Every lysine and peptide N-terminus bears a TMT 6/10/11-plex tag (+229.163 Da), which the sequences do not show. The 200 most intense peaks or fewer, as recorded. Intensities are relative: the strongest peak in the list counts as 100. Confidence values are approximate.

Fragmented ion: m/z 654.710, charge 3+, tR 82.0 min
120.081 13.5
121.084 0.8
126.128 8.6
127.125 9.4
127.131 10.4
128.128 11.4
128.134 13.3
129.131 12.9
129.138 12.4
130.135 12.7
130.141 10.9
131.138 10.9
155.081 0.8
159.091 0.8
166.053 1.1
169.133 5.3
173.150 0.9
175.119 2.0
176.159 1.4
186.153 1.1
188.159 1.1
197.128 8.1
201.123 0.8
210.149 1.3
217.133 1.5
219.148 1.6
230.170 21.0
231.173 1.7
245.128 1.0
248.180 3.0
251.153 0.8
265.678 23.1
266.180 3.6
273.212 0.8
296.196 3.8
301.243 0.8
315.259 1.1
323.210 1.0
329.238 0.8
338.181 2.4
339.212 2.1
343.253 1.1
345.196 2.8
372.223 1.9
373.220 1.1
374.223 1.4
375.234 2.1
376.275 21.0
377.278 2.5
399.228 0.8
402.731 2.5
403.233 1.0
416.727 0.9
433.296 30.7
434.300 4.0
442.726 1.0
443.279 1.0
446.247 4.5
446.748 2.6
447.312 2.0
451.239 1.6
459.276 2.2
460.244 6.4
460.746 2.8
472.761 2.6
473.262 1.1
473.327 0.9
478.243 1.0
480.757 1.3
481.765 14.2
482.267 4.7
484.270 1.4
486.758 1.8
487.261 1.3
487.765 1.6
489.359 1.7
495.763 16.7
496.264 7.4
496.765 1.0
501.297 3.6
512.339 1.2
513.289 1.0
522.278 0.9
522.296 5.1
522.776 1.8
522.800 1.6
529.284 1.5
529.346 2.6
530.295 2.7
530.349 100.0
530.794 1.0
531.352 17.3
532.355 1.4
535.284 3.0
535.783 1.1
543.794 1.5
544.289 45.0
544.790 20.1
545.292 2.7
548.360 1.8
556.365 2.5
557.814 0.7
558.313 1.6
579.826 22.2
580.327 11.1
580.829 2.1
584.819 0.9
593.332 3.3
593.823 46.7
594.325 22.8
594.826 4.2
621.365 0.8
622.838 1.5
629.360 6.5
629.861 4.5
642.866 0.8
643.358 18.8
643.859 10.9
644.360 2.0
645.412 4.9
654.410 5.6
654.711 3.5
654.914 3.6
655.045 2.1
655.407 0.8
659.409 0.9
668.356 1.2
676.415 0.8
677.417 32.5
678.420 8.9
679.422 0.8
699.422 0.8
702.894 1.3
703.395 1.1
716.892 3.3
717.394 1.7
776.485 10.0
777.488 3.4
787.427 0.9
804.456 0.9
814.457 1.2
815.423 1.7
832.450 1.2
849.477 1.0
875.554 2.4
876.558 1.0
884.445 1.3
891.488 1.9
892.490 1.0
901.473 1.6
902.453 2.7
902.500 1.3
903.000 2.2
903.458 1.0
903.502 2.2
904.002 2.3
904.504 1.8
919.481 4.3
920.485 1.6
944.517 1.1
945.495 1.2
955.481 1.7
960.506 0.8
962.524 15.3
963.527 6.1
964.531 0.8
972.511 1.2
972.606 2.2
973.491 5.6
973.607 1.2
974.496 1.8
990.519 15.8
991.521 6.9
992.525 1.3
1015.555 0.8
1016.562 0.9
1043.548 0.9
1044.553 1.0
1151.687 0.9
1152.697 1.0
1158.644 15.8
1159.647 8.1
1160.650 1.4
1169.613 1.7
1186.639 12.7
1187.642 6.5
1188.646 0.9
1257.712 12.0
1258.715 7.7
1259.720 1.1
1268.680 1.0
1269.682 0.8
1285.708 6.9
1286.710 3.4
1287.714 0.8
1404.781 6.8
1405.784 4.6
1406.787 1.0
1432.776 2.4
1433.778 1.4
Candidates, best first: {"DRPSFSAPVVFPGK": "99%"}
PTMs: only the fixed ones; Explained intensity: 81%; Backbone bonds with an ion: 11 of 13; Protein match: L-dopachrome tautomerase yellow-f2 (yellow-f2, Q9VG08); Residues: 52-65; Protein's organism: Drosophila melanogaster; Order taken from the database: P3-F5
Peak annotations:
  376.275 y1
  433.296 y2
  530.349 y3
  265.678 y3^2
  677.417 y4
  339.212 y4^2
  776.485 y5
  875.554 y6
  972.606 y7
  345.196 b1
  501.297 b2
  251.153 b2^2
  832.450 b5
  416.727 b5^2
  919.481 b6
  460.244 b6^2
  990.519 b7
  495.763 b7^2
  544.289 b8^2
  1186.639 b9
  593.823 b9^2
  1285.708 b10
  643.358 b10^2
  1432.776 b11
  716.892 b11^2
  512.339 y3-H2O
  659.409 y4-H2O
  484.270 b2-NH3
  668.356 b4-NH3
  815.423 b5-NH3
  901.473 b6-H2O
  902.453 b6-NH3
  451.239 b6-H2O^2
  972.511 b7-H2O
  973.491 b7-NH3
  486.758 b7-H2O^2
  535.284 b8-H2O^2
  1169.613 b9-NH3
  584.819 b9-H2O^2
  1268.680 b10-NH3
  804.456 a5
  891.488 a6
  962.524 a7
  1158.644 a9
  1257.712 a10
  1404.781 a11
  654.711 precursor^3
  155.081 internal-PG
  169.133 internal-PV-CO
  197.128 internal-PV
  217.133 internal-FP-CO
  245.128 internal-FP
  296.196 internal-PVV
  120.081 imm F
  230.170 whole tag
  126.128 tag reporter
  127.125 tag reporter
  127.131 tag reporter
  128.128 tag reporter
  128.134 tag reporter
  129.131 tag reporter
  129.138 tag reporter
  130.135 tag reporter
  130.141 tag reporter
  131.138 tag reporter
  121.084 imm F M+1
  231.173 whole tag M+1
  266.180 y3^2 M+1
  377.278 y1 M+1
  434.300 y2 M+1
  460.746 b6^2 M+1
  487.261 b7-H2O^2 M+1
  487.765 b7-H2O^2 M+2
  496.264 b7^2 M+1
  496.765 b7^2 M+2
  531.352 y3 M+1
  532.355 y3 M+2
  535.783 b8-H2O^2 M+1
  544.790 b8^2 M+1
  545.292 b8^2 M+2
  594.325 b9^2 M+1
  594.826 b9^2 M+2
  643.859 b10^2 M+1
  644.360 b10^2 M+2
  655.045 precursor^3 M+1
  678.420 y4 M+1
  679.422 y4 M+2
  717.394 b11^2 M+1
  777.488 y5 M+1
  876.558 y6 M+1
  892.490 a6 M+1
  903.458 b6-NH3 M+1
  920.485 b6 M+1
  963.527 a7 M+1
  964.531 a7 M+2
  973.607 y7 M+1
  974.496 b7-NH3 M+1
  991.521 b7 M+1
  992.525 b7 M+2
  1159.647 a9 M+1
  1160.650 a9 M+2
  1187.642 b9 M+1
  1188.646 b9 M+2
  1258.715 a10 M+1
  1259.720 a10 M+2
  1269.682 b10-NH3 M+1
  1286.710 b10 M+1
  1287.714 b10 M+2
  1405.784 a11 M+1
  1406.787 a11 M+2
  1433.778 b11 M+1

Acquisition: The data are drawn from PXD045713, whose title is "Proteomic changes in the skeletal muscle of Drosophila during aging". The sample was obtained from Drosophila melanogaster. Experimental condition: run type: fraction series; strain: w1118; material: thorax (skeletal muscle), male; mixed conditions: age 1 week and 8 weeks; fraction: 1. Protease: trypsin. Fragment spectra were generated by HCD and measured on Orbitrap Fusion.